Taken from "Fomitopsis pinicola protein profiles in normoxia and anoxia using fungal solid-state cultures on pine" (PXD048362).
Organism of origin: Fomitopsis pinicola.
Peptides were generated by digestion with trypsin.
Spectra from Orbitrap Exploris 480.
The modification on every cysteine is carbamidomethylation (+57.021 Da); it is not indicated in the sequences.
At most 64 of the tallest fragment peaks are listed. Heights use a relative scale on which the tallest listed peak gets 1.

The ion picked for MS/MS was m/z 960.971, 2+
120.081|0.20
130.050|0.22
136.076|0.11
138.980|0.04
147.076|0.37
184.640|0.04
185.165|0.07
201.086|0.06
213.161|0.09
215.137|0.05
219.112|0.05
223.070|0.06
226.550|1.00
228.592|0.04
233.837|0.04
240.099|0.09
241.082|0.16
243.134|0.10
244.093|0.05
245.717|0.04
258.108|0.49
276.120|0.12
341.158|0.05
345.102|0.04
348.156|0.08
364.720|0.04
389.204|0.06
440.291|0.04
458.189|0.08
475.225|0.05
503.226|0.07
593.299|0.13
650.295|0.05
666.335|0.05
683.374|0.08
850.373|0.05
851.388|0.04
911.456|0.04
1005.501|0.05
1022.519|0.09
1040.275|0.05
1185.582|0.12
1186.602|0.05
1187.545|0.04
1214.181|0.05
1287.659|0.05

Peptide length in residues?
Residues: 16.

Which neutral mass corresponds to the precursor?
1919.927 Da, found by subtracting 1.00728 from the m/z and multiplying the difference by 2.

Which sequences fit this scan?
LVLNENPQNYFAEIEQ (very strong, 99%)

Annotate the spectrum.
147.076 y1, 276.120 y2, 389.204 y3, 213.161 b2, 440.291 b4, 683.374 b6, 1022.519 b9, 1185.582 b10, 130.050 y1-NH3, 258.108 y2-H2O, 666.335 b6-NH3, 1005.501 b9-NH3, 185.165 a2, 201.086 int. AE, 215.137 int. EI-CO, 219.112 int. FA, 243.134 int. EI, 244.093 int. NE, 348.156 int. FAE, 503.226 int. PQNY, 650.295 int. PQNYF, 120.081 immonium F, 136.076 immonium Y